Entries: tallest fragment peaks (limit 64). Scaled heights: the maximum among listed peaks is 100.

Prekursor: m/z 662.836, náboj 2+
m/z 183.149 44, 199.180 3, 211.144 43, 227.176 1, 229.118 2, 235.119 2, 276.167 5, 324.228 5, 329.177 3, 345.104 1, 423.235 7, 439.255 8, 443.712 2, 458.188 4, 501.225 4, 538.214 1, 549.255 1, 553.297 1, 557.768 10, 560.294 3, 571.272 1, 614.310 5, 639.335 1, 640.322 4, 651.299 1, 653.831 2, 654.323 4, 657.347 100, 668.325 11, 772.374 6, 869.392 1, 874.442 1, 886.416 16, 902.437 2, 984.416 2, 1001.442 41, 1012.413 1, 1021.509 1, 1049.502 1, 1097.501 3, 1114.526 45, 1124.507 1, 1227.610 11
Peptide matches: {"PLIDNDPHFTR": 0.99}
Mods: none
Theoretical neutral mass: 1323.6571 Da
Matched intensity: 99%
Bond coverage: 9 of 10
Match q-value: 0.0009
Source protein: NADH-ubiquinone oxidoreductase-like protein (CTHT_0011100, G0S0S8)
Taxon: Chaetomium thermophilum
Precursor neutral mass: 1323.657 Da
Cleavage: one end was not made by the enzyme
Order not fixed by the main ion series: T10-R11
Annotation: y2 276.167; y3 423.235; y4 560.294; y5 657.347; y5²⁺ 329.177; y6 772.374; y7 886.416; y7²⁺ 443.712; y8 1001.442; y8²⁺ 501.225; y9 1114.526; y9²⁺ 557.768; y10 1227.610; y10²⁺ 614.310; b2 211.144; b3 324.228; b4 439.255; b5 553.297; b6 668.325; b8 902.437; b9 1049.502; y5-H2O 639.335; y5-NH3 640.322; y7-NH3 869.392; y8-NH3 984.416; y9-NH3 1097.501; y9-NH3²⁺ 549.255; b6-NH3 651.299; a2 183.149; a8 874.442; a9 1021.509; prec-H2O²⁺ 653.831; prec-NH3²⁺ 654.323; LI-CO internal 199.180; LI internal 227.176; ID internal 229.118; PH internal 235.119; DND internal 345.104; IDND internal 458.188

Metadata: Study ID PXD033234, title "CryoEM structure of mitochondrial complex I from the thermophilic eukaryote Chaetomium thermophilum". The sample comes from Thermochaetoides thermophila. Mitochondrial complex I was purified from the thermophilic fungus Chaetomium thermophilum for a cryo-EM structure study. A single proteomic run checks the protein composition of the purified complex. Experimental condition: material: purified mitochondrial complex I. The enzyme used for digestion was trypsin. MS instrument: Orbitrap Fusion Lumos | fragmentation: HCD.